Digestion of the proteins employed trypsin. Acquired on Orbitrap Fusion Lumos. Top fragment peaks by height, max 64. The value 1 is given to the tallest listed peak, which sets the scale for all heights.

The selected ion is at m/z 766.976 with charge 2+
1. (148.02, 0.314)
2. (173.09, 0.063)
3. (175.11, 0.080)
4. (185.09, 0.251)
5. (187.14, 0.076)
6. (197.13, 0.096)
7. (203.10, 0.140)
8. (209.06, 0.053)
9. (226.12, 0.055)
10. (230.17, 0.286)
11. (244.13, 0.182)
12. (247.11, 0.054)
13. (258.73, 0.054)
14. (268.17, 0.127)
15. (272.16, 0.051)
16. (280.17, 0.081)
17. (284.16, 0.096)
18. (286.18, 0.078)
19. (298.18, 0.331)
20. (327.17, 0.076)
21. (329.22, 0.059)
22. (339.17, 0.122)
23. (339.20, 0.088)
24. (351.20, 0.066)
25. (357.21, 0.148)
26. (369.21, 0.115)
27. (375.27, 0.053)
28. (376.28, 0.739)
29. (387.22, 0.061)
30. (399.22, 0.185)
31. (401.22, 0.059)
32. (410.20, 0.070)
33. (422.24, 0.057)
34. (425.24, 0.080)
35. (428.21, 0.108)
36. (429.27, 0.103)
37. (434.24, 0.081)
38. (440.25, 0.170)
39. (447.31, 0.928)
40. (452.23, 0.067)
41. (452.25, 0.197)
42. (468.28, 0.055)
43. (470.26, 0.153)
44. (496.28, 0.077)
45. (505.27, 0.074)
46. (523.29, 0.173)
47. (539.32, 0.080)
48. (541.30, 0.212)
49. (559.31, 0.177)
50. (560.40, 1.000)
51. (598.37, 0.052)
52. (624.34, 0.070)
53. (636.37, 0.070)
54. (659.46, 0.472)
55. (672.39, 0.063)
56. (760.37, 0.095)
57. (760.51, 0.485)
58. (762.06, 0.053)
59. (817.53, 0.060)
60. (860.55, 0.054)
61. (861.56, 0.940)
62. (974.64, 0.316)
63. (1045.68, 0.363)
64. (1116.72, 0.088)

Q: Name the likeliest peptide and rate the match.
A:
1. TTLTAAITTVLAK[+229.1629], 0.99

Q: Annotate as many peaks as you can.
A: 376.28: y1, 447.31: y2, 560.40: y3, 659.46: y4, 760.51: y5, 861.56: y6, 974.64: y7, 1045.68: y8, 1116.72: y9, 203.10: b2, 559.31: b6, 672.39: b7, 185.09: b2-H2O, 298.18: b3-H2O, 399.22: b4-H2O, 470.26: b5-H2O, 541.30: b6-H2O, 175.11: a2, 173.09: internal-TA, 226.12: internal-TAA-H2O, 244.13: internal-TAA, 268.17: internal-LTA-H2O, 286.18: internal-LTA, 357.21: internal-LTAA, 387.22: internal-TLTA, 230.17: tag ion